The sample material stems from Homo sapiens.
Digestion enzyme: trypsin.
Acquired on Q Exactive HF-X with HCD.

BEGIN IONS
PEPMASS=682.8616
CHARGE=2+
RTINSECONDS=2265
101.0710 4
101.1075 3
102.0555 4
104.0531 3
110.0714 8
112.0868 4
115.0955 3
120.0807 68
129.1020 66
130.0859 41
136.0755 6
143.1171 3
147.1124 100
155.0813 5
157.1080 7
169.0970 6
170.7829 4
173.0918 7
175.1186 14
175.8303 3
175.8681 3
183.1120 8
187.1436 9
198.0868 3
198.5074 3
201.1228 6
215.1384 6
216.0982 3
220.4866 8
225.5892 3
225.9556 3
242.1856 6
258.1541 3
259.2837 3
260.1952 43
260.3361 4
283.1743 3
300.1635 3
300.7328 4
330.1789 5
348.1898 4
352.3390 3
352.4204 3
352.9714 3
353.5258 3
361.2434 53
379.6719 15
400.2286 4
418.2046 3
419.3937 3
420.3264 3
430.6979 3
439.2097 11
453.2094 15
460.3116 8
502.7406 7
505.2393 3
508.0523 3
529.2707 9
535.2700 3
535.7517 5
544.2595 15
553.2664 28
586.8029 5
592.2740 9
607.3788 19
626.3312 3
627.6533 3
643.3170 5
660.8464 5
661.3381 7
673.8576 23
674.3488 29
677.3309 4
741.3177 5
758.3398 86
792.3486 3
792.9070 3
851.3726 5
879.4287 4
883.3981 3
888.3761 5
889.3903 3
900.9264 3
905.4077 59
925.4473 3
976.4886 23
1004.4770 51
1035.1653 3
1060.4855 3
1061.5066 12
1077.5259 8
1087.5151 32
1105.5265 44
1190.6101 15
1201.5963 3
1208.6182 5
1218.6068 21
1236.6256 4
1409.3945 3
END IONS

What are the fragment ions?
immonium K 101.1075 | immonium E 102.0555 | immonium R-NH3 112.0868 | immonium F 120.0807 | y1-H2O 129.1020 | y1-NH3 130.0859 | y1 147.1124 | int(TA-H2O) 155.0813 | int(TA) 173.0918 | int(VT-H2O) 183.1120 | int(TL-CO) 187.1436 | int(VT) 201.1228 | int(TL) 215.1384 | y2-H2O 242.1856 | b2 258.1541 | y2 260.1952 | int(FVT-H2O) 330.1789 | int(FVT) 348.1898 | y3 361.2434 | b7++ 379.6719 | b4 400.2286 | b8++ 453.2094 | y4 460.3116 | b9++ 502.7406 | b5 529.2707 | b10-H2O++ 544.2595 | b10++ 553.2664 | y5 607.3788 | b6 643.3170 | precursor-H2O++ 673.8576 | precursor-NH3++ 674.3488 | b7-NH3 741.3177 | b7 758.3398 | b8-NH3 888.3761 | b8 905.4077 | b9 1004.4770 | a10 1077.5259 | b10-H2O 1087.5151 | b10 1105.5265 | y11-H2O 1190.6101 | y11 1208.6182 | b11 1218.6068

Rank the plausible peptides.
RTAAENDFVTLK
Certainty: 0.99
Also possible: n/a

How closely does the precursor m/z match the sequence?
By calculation the m/z is 682.8621, which means an error of -0.7 ppm.

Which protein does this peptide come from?
Keratin, type II cytoskeletal 2 epidermal (KRT2, P35908), residues 275 to 286.